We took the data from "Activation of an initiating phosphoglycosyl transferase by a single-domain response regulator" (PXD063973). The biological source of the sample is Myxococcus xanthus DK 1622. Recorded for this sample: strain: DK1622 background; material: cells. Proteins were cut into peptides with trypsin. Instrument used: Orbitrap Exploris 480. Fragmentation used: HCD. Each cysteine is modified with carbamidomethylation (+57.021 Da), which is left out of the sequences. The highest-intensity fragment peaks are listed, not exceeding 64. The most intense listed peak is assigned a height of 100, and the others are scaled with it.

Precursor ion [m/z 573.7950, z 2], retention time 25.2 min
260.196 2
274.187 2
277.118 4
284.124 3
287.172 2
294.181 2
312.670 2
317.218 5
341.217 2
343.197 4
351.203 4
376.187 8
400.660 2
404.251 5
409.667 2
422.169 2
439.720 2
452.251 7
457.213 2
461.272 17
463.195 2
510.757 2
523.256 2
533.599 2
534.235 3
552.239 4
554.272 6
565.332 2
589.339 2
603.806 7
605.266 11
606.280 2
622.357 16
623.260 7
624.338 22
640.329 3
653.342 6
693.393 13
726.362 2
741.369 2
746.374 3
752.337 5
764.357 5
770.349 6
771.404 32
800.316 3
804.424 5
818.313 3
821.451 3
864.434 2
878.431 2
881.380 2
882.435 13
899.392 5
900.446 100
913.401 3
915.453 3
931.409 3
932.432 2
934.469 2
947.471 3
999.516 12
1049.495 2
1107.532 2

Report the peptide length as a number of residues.
10 residues in total.

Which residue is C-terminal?
That is lysine (K).

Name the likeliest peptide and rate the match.
- FVEFYGSGLK, 0.99

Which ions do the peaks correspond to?
260.196 [y2], 317.218 [y3], 404.251 [y4], 461.272 [y5], 624.338 [y6], 312.670 [y6^2+], 771.404 [y7], 900.446 [y8], 999.516 [y9], 376.187 [b3], 523.256 [b4], 882.435 [y8-H2O], 277.118 [int. EF]

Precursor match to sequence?
The theoretical value, m/z 573.7951, yields a relative error of -0.2 ppm.

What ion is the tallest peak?
At m/z 900.446: y8, corresponding to the last 8 residues (EFYGSGLK), charge 1+.

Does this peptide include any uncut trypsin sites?
No, none.

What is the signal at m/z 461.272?
The signal at m/z 461.272 corresponds to y5, namely the last 5 residues (GSGLK), charge 1+.